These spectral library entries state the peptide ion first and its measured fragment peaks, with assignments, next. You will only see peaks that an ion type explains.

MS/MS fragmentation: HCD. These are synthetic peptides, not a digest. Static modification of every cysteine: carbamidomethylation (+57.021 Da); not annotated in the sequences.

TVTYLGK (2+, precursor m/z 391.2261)
173.1284|1.00 = a2; 204.1342|0.32 = y2;
317.2181|0.32 = y3; 581.3295|0.24 = y5;
265.1182|0.23 = int(TY); 237.1233|0.20 = int(TY-CO);
201.1234|0.12 = b2; 129.1023|0.10 = y1-H2O;
480.2820|0.07 = y4; 147.1129|0.06 = y1;
186.1238|0.05 = y2-H2O; 130.0864|0.03 = y1-NH3;
378.2022|0.03 = int(TYL); 136.0759|0.02 = imm Y;
680.3987|0.02 = y6; 435.2235|0.01 = int(TYLG);
563.3191|0.01 = y5-H2O; 187.1076|0.01 = y2-NH3;
360.1914|0.01 = int(TYL-H2O)
ID confidence: near certain

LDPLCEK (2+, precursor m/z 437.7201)
323.6646|1.00 = y5++; 646.3220|0.92 = y5;
201.1231|0.30 = a2; 229.1180|0.30 = b2;
549.2693|0.13 = y4; 761.3495|0.09 = y6;
500.2172|0.06 = int(PLCE); 371.1743|0.05 = int(PLC);
147.1129|0.04 = y1; 183.1490|0.04 = int(PL-CO);
129.1023|0.03 = y1-H2O; 211.1434|0.02 = int(PL);
381.1764|0.02 = y6++; 628.3093|0.02 = y5-H2O;
290.0798|0.02 = int(CE); 276.1565|0.01 = y2;
130.0867|0.01 = y1-NH3
ID confidence: near certain